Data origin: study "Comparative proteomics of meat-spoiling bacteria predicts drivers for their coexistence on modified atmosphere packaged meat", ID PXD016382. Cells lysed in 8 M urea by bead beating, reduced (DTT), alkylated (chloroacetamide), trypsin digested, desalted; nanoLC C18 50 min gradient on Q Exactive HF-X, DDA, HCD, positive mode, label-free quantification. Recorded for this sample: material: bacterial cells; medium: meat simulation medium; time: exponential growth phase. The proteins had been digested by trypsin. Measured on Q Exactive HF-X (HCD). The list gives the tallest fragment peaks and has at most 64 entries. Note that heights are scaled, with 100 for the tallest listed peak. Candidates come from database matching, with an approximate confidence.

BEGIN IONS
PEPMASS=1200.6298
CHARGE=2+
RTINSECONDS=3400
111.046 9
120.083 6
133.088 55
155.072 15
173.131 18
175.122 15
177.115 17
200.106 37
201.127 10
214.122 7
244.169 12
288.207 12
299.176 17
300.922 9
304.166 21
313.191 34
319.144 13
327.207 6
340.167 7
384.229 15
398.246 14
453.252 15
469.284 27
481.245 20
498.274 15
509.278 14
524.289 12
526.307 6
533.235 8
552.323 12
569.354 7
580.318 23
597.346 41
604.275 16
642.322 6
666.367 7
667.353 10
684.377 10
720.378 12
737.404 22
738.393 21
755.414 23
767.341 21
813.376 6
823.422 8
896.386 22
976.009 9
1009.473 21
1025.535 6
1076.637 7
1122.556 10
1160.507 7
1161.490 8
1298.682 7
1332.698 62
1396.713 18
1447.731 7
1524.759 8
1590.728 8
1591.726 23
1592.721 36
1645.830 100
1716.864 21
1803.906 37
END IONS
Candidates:
#1 AQLANVSAPTDPLLLEYANDER: secure, 99%
Elemental formula: C104H166N28O37
Calculated mass: 2399.1969 Da
Precursor mass error: +20.1 ppm
Matched intensity: 61%
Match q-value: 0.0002
Taxon: Brochothrix thermosphacta
Stretches of unproven order: A1-Q2, P9-T10, P12-L13, N19-D20
Annotated peaks:
175.122,y1
304.166,y2
533.235,y4
604.275,y5
767.341,y6
896.386,y7
1009.473,y8
1122.556,y9
1332.698,y11
1447.731,y12
1645.830,y14
823.422,y14^2
1716.864,y15
1803.906,y16
200.106,b2
313.191,b3
384.229,b4
498.274,b5
597.346,b6
684.377,b7
755.414,b8
481.245,b5-NH3
580.318,b6-NH3
666.367,b7-H2O
667.353,b7-NH3
737.404,b8-H2O
738.393,b8-NH3
214.122,internal-NV
299.176,internal-LAN
398.246,internal-LANV